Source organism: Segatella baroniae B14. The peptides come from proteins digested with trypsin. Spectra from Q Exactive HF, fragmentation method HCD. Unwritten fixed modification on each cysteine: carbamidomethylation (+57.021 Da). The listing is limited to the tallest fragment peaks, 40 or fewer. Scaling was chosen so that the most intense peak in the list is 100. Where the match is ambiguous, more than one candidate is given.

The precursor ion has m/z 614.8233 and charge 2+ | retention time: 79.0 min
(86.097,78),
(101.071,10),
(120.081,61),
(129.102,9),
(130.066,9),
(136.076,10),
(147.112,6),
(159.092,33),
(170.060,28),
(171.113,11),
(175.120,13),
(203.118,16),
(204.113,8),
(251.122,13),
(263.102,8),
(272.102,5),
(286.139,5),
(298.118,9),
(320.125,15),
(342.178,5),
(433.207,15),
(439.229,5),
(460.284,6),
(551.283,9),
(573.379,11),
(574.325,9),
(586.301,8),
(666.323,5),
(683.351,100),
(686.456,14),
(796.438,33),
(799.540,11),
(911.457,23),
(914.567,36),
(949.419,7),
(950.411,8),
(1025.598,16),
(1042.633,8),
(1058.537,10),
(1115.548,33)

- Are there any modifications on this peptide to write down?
  No modification to report.

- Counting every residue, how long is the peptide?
  It contains 10 residues.

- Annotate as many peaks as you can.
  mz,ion
175.120,y1
439.229,y3
586.301,y4
683.351,y5
342.178,y5^2
796.438,y6
911.457,y7
1058.537,y8
1115.548,y9
171.113,b2
433.207,b4
666.323,y5-NH3
263.102,int(FD)
320.125,int(GFD)
86.097,imm. L/I
120.081,imm. F
136.076,imm. Y

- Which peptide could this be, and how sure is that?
  IGFDLPFYTR
Chance of being right: 99%
Next best: none in contention

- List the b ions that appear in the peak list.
  b2 and b4.

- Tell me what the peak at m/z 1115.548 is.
  The ion at m/z 1115.548 is y9, corresponding to the last 9 residues (GFDLPFYTR), charge 1+.